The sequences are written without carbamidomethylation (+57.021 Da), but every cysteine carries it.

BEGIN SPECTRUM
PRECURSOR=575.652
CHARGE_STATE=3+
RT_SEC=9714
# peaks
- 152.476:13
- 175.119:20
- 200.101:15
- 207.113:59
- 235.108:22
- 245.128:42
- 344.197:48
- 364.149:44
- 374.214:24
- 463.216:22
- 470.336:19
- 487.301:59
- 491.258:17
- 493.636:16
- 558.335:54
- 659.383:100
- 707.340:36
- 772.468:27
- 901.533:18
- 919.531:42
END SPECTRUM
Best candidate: YAEVPFVFLTALAQR (0.99)
Modified residues: none; Elemental formula: C83H125N19O21; Theoretical neutral mass: 1723.9297 Da; Explained intensity: 88%; Bond coverage: 11 of 14; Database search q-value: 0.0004; Neutral mass: 1723.934 Da
Peak annotations:
y1 175.119
y3 374.214
y4 487.301
y5 558.335
y6 659.383
y7 772.468
y8 919.531
b2 235.108
b3 364.149
b4 463.216
b6 707.340
y8-H2O 901.533
a2 207.113
internal PF 245.128
internal VPF 344.197

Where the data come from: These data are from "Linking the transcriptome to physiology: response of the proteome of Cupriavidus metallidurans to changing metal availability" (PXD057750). The sample under study is from Cupriavidus metallidurans CH34. The sample: medium: Tris-buffered mineral salt medium with sodium gluconate. Enzyme: trypsin. MS/MS on Orbitrap Exploris 480, fragmentation by HCD.